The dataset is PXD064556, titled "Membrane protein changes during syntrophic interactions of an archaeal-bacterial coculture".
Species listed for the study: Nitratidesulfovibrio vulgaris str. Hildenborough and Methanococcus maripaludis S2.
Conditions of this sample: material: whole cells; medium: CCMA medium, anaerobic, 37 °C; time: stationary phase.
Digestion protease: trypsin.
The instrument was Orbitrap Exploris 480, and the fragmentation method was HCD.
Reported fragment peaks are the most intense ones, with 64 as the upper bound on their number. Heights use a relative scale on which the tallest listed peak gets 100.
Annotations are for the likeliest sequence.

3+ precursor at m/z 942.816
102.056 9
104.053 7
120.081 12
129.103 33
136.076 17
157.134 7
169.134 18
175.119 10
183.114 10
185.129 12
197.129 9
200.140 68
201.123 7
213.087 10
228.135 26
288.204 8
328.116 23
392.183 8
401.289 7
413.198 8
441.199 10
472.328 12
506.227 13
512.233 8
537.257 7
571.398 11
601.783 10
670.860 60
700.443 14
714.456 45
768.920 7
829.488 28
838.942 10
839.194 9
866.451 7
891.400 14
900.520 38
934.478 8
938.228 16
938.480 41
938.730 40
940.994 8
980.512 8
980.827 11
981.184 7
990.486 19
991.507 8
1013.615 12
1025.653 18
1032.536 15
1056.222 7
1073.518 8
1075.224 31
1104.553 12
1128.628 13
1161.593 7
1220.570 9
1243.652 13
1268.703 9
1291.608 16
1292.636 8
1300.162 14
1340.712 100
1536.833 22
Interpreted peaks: 200.140 a(2); 714.456 y(6); 129.103 y(1)-H2O; 228.135 b(2); 136.076 imm(Y); 506.227 b(4); 120.081 imm(F); 102.056 imm(E); 104.053 imm(M)
Peptide: NIYDIVEVGM[Oxidation]MEFNEPTIPQTIKK selected as M+1
Reliability: 60%
Measured neutral mass: 2825.426 Da (M+1 peak)